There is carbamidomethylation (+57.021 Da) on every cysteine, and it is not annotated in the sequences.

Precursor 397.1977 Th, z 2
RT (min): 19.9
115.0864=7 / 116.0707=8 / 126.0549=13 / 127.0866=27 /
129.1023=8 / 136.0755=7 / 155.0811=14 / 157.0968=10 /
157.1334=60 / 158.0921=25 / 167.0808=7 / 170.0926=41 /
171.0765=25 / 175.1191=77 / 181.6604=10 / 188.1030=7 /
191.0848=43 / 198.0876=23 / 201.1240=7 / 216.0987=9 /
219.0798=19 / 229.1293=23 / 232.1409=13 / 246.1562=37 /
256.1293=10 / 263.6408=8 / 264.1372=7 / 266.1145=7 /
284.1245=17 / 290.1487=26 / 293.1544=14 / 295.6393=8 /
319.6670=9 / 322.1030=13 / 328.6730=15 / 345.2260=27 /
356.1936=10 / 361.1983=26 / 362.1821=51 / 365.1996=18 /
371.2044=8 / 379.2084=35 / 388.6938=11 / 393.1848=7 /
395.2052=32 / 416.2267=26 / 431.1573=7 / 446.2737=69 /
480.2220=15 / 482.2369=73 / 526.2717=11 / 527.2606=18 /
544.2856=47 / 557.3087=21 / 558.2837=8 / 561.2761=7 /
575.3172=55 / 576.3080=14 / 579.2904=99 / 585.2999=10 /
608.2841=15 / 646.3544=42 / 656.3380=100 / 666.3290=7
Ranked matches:
1) M(+15.99)AETVAR, probability 99%
Modified residues: oxidation on M1
Molecular formula: C31H56N10O12S
Calculated monoisotopic mass: 792.3800 Da
Precursor mass error: +1.1 ppm
Bonds covered: 6 of 6
Protein match: GMP reductase (guaB1, P9WKI3)
Residues: 61-67
Taxon: Mycobacterium tuberculosis
Neutral mass: 792.381 Da
Assigned peaks:
175.1191	y1 +R
246.1562	y2 +A
345.2260	y3 +V
446.2737	y4 +T
575.3172	y5 +E
646.3544	y6 +A
219.0798	b2 +M(+15.99)A
158.0921	y1-NH3
229.1293	y2-NH3
557.3087	y5-H2O
155.0811	b2-CH4SO
284.1245	b3-CH4SO
431.1573	b4-H2O
191.0848	a2
365.1996	prec-CH4SO(2+)

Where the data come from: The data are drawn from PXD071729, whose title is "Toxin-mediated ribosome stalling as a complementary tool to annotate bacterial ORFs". organism=Mycobacterium tuberculosis H37Rv. Peptides were generated by digestion with trypsin. Instrument: Orbitrap Eclipse.